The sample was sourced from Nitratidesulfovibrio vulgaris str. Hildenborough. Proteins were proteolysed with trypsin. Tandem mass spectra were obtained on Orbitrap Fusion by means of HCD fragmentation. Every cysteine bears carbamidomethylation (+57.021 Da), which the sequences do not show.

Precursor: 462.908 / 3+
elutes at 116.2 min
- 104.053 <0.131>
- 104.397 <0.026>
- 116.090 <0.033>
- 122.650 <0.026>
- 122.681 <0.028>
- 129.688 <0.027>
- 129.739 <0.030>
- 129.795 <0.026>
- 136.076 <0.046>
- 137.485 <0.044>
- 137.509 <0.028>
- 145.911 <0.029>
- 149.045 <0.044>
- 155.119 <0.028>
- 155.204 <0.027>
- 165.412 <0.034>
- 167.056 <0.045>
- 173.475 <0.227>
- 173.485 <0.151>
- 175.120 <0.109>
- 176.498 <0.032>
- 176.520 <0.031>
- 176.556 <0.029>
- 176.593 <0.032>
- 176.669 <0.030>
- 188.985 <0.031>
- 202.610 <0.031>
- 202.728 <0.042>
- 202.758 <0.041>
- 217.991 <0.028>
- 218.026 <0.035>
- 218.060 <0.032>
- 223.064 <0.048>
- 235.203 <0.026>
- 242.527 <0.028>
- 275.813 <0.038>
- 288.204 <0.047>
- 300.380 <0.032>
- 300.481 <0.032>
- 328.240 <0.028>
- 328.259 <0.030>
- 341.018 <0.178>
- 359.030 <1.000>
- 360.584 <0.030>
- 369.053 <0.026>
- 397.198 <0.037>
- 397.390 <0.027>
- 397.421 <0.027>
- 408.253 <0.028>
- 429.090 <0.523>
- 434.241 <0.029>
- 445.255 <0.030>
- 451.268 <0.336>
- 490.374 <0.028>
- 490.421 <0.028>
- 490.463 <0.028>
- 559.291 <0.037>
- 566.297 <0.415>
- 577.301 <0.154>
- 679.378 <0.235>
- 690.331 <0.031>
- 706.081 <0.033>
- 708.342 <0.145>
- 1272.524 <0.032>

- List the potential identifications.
  - KFETAMLDYLR	99%

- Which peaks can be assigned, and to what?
  566.297 y4, 451.268 y3, 679.378 y5, 577.301 b5, 708.342 b6, 104.053 Imm-M, 175.120 y1, 288.204 y2, 136.076 Imm-Y, 559.291 b5-H2O, 397.198 y6-NH3(2+), 690.331 b6-H2O, 434.241 y3-NH3

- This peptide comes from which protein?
  ATP synthase subunit alpha (atpA, Q72E02), residues 455 to 465.

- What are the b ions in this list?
  b5 and b6.

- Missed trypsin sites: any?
  1, located after K1.

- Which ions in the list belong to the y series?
  y1, y2, y3, y4 and y5.